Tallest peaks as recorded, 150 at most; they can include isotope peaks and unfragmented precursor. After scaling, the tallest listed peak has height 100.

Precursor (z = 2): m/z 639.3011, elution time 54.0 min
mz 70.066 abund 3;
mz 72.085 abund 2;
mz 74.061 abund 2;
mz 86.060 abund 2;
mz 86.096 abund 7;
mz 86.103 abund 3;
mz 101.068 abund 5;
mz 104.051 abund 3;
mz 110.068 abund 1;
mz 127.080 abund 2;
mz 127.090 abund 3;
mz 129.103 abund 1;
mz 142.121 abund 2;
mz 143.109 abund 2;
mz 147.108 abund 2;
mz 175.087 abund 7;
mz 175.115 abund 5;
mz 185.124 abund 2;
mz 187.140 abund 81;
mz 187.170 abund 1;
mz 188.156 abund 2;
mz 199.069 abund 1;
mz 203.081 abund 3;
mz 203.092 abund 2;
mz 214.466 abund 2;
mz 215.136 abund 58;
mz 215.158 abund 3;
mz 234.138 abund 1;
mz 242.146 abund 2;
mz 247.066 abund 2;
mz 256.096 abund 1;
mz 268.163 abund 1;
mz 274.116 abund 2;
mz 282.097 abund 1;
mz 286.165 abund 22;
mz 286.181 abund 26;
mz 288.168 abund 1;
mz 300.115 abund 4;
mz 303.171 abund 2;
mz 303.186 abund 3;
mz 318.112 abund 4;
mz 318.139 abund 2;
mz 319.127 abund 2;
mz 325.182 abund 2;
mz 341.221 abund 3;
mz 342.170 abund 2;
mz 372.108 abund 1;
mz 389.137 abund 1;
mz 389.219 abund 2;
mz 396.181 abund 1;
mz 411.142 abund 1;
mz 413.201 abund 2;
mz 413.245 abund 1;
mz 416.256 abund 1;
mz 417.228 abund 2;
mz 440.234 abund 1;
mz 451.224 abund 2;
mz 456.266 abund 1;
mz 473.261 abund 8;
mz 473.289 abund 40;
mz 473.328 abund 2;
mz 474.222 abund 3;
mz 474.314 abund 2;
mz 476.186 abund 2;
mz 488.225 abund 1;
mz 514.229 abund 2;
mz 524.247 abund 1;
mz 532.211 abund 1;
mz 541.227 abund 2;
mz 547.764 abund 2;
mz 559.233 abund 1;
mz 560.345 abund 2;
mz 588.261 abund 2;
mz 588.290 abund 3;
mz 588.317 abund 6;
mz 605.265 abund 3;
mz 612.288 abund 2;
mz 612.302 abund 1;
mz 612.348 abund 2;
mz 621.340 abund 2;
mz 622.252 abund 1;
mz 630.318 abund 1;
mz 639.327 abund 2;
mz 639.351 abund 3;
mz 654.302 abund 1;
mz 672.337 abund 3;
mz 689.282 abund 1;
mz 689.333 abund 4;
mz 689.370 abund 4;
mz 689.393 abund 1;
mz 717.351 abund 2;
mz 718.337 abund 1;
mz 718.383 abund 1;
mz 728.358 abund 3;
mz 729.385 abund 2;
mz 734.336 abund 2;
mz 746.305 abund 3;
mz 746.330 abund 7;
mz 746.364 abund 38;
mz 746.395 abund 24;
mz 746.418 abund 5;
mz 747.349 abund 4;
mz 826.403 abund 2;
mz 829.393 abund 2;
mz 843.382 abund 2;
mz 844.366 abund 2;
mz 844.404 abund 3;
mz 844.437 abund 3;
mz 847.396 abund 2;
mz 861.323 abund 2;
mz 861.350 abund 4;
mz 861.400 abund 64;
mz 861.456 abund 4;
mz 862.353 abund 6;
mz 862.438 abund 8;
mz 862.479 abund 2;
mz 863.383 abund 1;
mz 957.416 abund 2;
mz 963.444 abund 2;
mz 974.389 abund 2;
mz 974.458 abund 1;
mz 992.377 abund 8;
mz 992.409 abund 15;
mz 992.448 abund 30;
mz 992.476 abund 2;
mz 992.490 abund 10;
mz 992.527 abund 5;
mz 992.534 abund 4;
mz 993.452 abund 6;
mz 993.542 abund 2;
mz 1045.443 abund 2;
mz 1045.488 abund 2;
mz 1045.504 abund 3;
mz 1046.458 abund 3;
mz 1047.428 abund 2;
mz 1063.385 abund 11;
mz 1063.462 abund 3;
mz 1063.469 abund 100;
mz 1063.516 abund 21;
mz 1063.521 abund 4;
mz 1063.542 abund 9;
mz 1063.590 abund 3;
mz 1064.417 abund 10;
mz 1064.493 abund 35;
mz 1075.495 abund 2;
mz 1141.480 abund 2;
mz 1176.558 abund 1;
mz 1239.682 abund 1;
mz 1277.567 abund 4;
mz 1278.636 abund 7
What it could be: {"TIAMDGTDGLQR": "high"}
Molecular formula: C51H88N16O20S; Precursor error: -16.0 ppm; Backbone bonds with an ion: 11 of 11; Organism: Limosilactobacillus reuteri; Observed mass: 1276.588 Da; Stretches of unproven order: none
Explained peaks: 1063.469: y(10); 187.140: a(2); 861.400: y(8); 215.136: b(2); 473.289: y(4); 746.364: y(7); 992.448: y(9); 286.181: b(3); 175.087: int AM-CO; 86.096: imm. L/I; 862.353: b(9); 588.317: y(5); 175.115: y(1); 101.068: imm. Q; 689.370: y(6); 318.112: int AMD; 203.081: int AM; 728.358: y(7)-H2O; 1046.458: y(10)-NH3; 104.051: imm. M; 303.186: y(2); 672.337: y(6)-NH3; 74.061: a(1); 844.366: b(9)-H2O; 389.219: a(4); 1045.488: y(10)-H2O; 843.382: y(8)-H2O; 514.229: b(5)-H2O; 957.416: b(10)-H2O; 417.228: b(4); 242.146: int LQ; 389.137: int DGTD; 268.163: b(3)-H2O; 456.266: y(4)-NH3; 1176.558: y(11); 630.318: precursor-H2O++; 416.256: y(3); 488.225: y(9)-NH3++; 974.458: y(9)-H2O

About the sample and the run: Conditions of this sample: organism: Lactobacillus reuteri; strain: ATCC 23272; material: cell pellet; time: 60 h growth; medium: MRS broth, anaerobic. The proteins had been digested by trypsin. The instrument in this experiment was TripleTOF 5600.